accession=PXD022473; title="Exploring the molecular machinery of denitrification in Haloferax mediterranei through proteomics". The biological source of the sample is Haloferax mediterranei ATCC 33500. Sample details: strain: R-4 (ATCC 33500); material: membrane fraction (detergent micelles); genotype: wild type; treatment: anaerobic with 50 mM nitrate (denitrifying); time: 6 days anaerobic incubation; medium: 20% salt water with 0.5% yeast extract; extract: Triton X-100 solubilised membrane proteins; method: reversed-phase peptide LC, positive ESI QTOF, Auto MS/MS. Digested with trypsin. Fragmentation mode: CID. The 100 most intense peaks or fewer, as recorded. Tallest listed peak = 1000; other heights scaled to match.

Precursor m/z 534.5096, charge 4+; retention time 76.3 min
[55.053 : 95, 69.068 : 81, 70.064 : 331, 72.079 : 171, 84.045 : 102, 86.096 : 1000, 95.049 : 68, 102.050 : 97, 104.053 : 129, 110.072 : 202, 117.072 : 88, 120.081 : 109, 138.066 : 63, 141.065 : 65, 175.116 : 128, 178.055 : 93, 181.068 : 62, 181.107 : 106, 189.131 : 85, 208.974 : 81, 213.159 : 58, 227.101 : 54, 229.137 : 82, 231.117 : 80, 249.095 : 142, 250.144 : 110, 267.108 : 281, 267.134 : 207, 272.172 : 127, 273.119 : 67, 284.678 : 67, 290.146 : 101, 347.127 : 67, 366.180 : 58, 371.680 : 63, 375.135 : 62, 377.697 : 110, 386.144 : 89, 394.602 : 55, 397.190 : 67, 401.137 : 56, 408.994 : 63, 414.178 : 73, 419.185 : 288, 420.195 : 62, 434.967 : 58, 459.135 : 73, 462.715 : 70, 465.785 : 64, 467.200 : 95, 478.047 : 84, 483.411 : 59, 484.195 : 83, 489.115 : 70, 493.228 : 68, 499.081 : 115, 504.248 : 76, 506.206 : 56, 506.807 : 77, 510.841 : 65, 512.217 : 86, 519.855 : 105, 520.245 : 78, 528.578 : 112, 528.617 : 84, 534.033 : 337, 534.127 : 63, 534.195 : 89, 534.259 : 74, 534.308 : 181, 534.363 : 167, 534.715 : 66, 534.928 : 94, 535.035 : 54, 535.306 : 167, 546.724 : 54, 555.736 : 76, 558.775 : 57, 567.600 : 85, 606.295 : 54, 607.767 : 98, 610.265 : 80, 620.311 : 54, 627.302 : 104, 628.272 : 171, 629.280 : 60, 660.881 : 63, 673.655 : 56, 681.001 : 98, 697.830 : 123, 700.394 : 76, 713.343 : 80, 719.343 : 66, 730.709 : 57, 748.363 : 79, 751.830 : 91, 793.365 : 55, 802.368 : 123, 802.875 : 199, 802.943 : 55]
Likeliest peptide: EHFDVLPAHVDLDDIEDR, probability 0.99
Modifications: none
Elemental formula: C93H139N25O33
Theoretical neutral mass: 2133.9967 Da
Bonds covered: 8 of 17
Order taken from the database: E1-H2, D4-V5, P7-D14
Annotated peaks:
- 70.06: imm(P)
- 72.08: imm(V)
- 84.05: imm(E-H2O)
- 86.10: imm(L/I)
- 110.07: imm(H)
- 120.08: imm(F)
- 175.12: y1
- 249.10: b2-H2O
- 267.11: b2
- 273.12: y2-NH3
- 290.15: y2
- 414.18: b3
- 419.19: y3
- 610.27: b5-H2O
- 628.27: b5
- 629.28: b5 isotope
- 697.83: y12(2+)
- 793.37: b14-H2O(2+)
- 802.37: b14(2+)
- 802.88: b14(2+) isotope